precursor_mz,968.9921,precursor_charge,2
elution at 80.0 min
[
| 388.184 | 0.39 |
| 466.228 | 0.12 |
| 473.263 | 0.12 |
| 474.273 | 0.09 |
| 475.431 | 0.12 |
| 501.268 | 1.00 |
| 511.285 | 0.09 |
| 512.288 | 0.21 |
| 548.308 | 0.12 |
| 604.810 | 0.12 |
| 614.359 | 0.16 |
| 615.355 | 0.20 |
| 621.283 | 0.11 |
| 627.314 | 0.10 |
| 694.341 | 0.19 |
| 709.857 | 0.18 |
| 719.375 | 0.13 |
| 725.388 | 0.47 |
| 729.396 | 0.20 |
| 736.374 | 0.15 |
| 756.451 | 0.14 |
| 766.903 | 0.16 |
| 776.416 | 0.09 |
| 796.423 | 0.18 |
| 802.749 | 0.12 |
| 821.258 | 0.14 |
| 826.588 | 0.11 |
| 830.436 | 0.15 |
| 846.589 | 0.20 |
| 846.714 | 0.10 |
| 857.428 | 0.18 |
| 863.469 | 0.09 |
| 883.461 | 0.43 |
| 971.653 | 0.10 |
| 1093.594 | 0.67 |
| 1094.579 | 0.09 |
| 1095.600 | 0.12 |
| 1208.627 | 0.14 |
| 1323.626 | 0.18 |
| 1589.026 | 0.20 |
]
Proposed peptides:
#1 (-17.03)-QLYLLDDPLSAVDAHVGK (very likely, 90%)
Modified residues: cyclisation to pyroglutamate on the N-terminus; Elemental formula: C88H137N21O28; Calculated mass: 1935.9942 Da; Mass error: -12.7 ppm; Observed mass: 1935.970 Da
Annotation: y7 (725.39) | y8 (796.42) | y9 (883.46) | y11 (1093.59) | y12 (1208.63) | y12(2+) (604.81) | y13 (1323.63) | b3 (388.18) | b4 (501.27) | b5 (614.36) | b6 (729.40) | y14-H2O(2+) (709.86) | y15-NH3(2+) (766.90)

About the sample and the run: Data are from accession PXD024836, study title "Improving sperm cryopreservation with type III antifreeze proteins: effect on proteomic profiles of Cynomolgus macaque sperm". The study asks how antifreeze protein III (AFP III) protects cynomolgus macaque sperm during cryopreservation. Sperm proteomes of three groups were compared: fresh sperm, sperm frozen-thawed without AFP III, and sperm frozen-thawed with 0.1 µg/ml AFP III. Sample conditions: organism: Macaca fascicularis; material: sperm. Proteolytic enzyme: trypsin. Instrument for these spectra: timsTOF Pro.